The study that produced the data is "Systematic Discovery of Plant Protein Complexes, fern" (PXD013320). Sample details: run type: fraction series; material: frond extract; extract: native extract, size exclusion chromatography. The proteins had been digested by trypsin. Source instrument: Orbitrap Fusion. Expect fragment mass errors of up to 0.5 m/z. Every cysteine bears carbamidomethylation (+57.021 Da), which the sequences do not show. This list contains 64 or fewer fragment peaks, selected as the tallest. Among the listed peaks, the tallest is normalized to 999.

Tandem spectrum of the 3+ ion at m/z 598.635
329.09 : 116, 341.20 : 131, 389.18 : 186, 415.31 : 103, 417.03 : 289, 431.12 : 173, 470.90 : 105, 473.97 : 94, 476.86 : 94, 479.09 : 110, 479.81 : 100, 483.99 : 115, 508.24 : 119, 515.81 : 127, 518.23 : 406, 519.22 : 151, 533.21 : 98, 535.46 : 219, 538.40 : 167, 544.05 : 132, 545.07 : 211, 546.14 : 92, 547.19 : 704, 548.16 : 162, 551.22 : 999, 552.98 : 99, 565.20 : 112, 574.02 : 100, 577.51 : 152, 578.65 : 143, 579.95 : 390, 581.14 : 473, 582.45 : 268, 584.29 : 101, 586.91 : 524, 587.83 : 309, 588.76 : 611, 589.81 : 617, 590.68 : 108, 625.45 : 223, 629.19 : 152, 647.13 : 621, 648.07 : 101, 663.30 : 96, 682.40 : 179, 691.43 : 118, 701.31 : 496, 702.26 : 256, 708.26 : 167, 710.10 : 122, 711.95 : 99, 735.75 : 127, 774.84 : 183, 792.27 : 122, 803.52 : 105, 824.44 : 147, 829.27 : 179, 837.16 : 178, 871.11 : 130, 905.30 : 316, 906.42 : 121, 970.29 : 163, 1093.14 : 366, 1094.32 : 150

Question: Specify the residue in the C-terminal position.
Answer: Lysine, written K.

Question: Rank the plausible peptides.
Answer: STLENYEQQVGADIVK (high, 99%)

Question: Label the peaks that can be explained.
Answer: 473.97 [y4], 701.31 [y7], 829.27 [y8], 415.31 [y8(2+)], 479.09 [y9(2+)], 682.40 [y12(2+)], 803.52 [y14(2+)], 431.12 [b4], 708.26 [b6], 837.16 [b7], 1093.14 [b9], 547.19 [b9(2+)], 774.84 [b14(2+)], 824.44 [b15(2+)], 545.07 [y5 or b5], 625.45 [y11(2+) or b11(2+)], 702.26 [y7 M+1], 1094.32 [b9 M+1]

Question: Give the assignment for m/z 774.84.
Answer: The peak at m/z 774.84 belongs to b14(2+), i.e. the first 14 residues (STLENYEQQVGADI), charge 2+.

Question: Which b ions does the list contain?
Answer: b4, b6, b7, b9, b14 and b15.

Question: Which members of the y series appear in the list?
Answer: y4, y7, y8, y9, y12 and y14.